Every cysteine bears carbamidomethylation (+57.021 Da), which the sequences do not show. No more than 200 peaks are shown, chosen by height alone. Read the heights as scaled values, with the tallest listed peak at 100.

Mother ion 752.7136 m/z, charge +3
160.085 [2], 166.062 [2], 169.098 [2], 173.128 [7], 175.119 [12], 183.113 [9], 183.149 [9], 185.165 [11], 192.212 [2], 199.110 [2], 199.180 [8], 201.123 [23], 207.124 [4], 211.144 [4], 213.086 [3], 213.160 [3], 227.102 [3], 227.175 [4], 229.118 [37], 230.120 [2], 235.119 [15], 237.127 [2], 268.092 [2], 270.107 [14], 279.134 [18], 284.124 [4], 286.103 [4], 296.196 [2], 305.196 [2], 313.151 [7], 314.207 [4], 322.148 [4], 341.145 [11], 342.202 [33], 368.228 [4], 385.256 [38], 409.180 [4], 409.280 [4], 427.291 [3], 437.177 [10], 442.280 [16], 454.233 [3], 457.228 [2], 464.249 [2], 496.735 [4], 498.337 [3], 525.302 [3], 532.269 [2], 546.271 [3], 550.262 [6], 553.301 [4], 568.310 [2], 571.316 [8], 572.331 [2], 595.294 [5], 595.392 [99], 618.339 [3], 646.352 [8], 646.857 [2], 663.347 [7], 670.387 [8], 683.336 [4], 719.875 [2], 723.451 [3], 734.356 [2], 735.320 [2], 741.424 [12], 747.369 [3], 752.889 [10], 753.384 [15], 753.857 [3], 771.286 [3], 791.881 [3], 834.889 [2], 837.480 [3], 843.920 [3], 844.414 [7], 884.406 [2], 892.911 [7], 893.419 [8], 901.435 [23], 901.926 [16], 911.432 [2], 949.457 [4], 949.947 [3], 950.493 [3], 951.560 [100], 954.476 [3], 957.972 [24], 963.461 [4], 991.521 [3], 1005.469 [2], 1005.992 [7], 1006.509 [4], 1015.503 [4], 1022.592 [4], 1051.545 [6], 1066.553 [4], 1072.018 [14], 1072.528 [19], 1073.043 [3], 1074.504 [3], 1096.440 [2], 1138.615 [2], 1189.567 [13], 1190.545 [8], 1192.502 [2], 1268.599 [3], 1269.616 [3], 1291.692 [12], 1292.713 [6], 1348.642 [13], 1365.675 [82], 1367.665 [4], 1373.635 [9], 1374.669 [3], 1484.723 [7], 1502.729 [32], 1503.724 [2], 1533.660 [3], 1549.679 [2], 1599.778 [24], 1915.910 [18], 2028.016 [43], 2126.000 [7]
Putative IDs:
* LDLLDSPHPSDDNNQPIPIR	99%
Modified residues: none
Calculated monoisotopic mass: 2255.1182 Da
Precursor error: +0.3 ppm
Share of listed intensity explained: 57%
Source protein: NAD(P)-binding protein (SMACR_01247, A0A8S8ZJX2)
Protein positions: 191-210
Neutral mass: 2255.119 Da
Explained peaks: 175.119 -> y1; 385.256 -> y3; 498.337 -> y4; 595.392 -> y5; 723.451 -> y6; 837.480 -> y7; 1066.553 -> y9; 1268.599 -> y11; 1365.675 -> y12; 683.336 -> y12++; 1502.729 -> y13; 1599.778 -> y14; 843.920 -> y15++; 901.435 -> y16++; 957.972 -> y17++; 2028.016 -> y18; 1072.018 -> y19++; 229.118 -> b2; 342.202 -> b3; 1190.545 -> b11; 1533.660 -> b14; 368.228 -> y3-NH3; 1348.642 -> y12-NH3; 1484.723 -> y13-H2O; 791.881 -> y14-NH3++; 892.911 -> y16-NH3++; 949.457 -> y17-NH3++; 1005.992 -> y18-NH3++; 2126.000 -> y19-NH3; 201.123 -> a2; 314.207 -> a3; 183.149 -> int. PI-CO; 199.180 -> int. LL-CO; 207.124 -> int. PH-CO; 211.144 -> int. PI; 227.175 -> int. LL; 235.119 -> int. PH; 322.148 -> int. SPH; 437.177 -> int. DSPH; 457.228 -> int. DLLD; 230.120 -> b2 13C; 893.419 -> y16-NH3++ 13C; 1072.528 -> y19++ 13C; 1503.724 -> y13 13C

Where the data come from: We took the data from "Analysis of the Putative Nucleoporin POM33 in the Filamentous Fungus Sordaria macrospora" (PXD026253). The sample was taken from Sordaria macrospora. Sample conditions: material: mycelium; medium: biomalt maize medium (BMM), liquid; time: 3 days growth; extract: anti-TagRFP-T pulldown, in-gel tryptic digest. Digestion protease: trypsin. The instrument was Q Exactive HF. The software merged each recognised isotope cluster into one peak at charge 1.